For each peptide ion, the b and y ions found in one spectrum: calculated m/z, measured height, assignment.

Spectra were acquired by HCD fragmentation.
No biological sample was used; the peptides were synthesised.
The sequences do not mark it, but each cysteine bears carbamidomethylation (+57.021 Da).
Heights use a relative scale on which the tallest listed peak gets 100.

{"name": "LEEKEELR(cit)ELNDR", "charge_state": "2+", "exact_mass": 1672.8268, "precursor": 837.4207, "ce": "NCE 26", "ions": [[175.119,30,"y1"],[243.134,18,"b2"],[290.146,9,"y2"],[372.177,22,"b3"],[404.189,20,"y3"],[500.271,16,"b4"],[517.273,25,"y4"],[629.314,30,"b5"],[646.315,82,"y5"],[651.836,32,"y10^2+"],[716.357,100,"y11^2+"],[758.357,28,"b6"],[780.879,13,"y12^2+"],[803.401,29,"y6"],[871.441,30,"b7"],[916.485,24,"y7"],[1028.526,14,"b8"],[1045.527,26,"y8"],[1157.568,15,"b9"],[1174.570,36,"y9"],[1270.652,6,"b10"],[1302.665,4,"y10"],[1384.695,2,"b11"],[1431.707,2,"y11"],[1499.722,10,"b12"]]}

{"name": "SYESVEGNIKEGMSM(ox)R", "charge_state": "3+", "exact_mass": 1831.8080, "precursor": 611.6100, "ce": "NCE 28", "ions": [[251.103,38,"b2"],[380.145,11,"b3"],[409.186,3,"y3"],[427.697,1,"y7^2+"],[467.177,3,"b4"],[569.771,22,"y10^2+"],[597.248,13,"y5"],[634.292,32,"y11^2+"],[683.826,21,"y12^2+"],[726.291,12,"y6"],[727.342,77,"y13^2+"],[791.864,100,"y14^2+"],[854.386,12,"y7"],[1138.534,2,"y10"]]}

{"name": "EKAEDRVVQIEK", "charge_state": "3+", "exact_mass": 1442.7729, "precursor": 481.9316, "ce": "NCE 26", "ions": [[147.113,20,"y1"],[258.145,7,"b2"],[276.155,8,"y2"],[329.182,2,"b3"],[389.239,3,"y3"],[436.272,8,"y7^2+"],[464.248,9,"b8^2+"],[493.785,19,"y8^2+"],[517.298,1,"y4"],[528.278,5,"b9^2+"],[558.306,16,"y9^2+"],[584.820,6,"b10^2+"],[593.825,100,"y10^2+"],[616.366,3,"y5"],[649.341,5,"b11^2+"],[657.872,4,"y11^2+"],[1055.548,1,"b9"]]}